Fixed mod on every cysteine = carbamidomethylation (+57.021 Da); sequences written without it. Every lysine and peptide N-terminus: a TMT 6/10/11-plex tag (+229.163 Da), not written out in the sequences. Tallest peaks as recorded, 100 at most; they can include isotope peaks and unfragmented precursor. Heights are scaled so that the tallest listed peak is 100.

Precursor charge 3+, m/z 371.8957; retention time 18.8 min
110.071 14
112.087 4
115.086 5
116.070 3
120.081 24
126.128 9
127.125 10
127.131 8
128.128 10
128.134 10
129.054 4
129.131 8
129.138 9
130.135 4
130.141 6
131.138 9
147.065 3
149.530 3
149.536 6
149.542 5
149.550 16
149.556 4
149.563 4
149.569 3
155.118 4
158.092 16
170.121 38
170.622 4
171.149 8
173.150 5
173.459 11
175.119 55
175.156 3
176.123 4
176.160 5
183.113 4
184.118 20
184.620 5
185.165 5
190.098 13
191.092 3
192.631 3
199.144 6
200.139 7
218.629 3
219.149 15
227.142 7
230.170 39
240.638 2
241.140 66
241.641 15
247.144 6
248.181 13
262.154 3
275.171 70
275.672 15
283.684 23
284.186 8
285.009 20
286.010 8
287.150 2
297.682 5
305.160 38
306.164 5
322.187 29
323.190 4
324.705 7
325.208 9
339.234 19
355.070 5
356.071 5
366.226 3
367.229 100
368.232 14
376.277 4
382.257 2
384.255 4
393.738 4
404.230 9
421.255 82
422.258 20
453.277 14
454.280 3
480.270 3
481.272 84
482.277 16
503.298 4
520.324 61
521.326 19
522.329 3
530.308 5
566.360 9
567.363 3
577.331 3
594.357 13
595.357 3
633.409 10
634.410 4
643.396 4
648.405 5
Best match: HNLVVFR
Est. probability: 0.99
PTMs: only the fixed ones
Elemental formula: C49[13C]4H85N14[15N]O11
Theoretical neutral mass: 1112.6658 Da
Mass error: -0.4 ppm
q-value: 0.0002
Measured neutral mass: 1112.665 Da
Peak identities: b(1) = 367.229, b(2) = 481.272, y(3) = 421.255, b(2) 2+ = 241.140, y(4) = 520.324, y(1) = 175.119, whole tag = 230.170, y(2)-NH3 = 305.160, y(2) = 322.187, imm(F) = 120.081, b(1) 2+ = 184.118, y(3) isotope = 422.258, a(1) = 339.234, y(4) isotope = 521.326, b(2) isotope = 482.277, y(1)-NH3 = 158.092, b(2) 2+ isotope = 241.641, internal-VF-CO = 219.149, b(1) isotope = 368.232, imm(H) = 110.071, a(2) = 453.277, b(3) = 594.357, tag reporter = 128.134, y(5) = 633.409, tag reporter = 127.125, tag reporter = 128.128, tag reporter = 129.138, tag reporter = 131.138, a(3) = 566.360, tag reporter = 126.128, y(3)-NH3 = 404.230, tag reporter = 129.131, internal-VV-CO = 171.149, tag reporter = 127.131, internal-VV = 199.144, internal-VF = 247.144, tag reporter = 130.141, b(3) 2+ = 297.682, y(2)-NH3 isotope = 306.164, b(1) 2+ isotope = 184.620, tag reporter = 130.135, imm(R-NH3) = 112.087, y(1) isotope = 176.123, y(2) isotope = 323.190, y(4)-NH3 = 503.298, y(5) isotope = 634.410, b(3) isotope = 595.357, b(3)-NH3 = 577.331, a(2) isotope = 454.280, y(4) 2nd isotope = 522.329, a(3) isotope = 567.363

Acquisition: Origin (species): Homo sapiens. Experimental condition: material: sperm from semen; clinical group: normal. The protease here was trypsin. Instrument used: Orbitrap Fusion. Fragmentation used: HCD.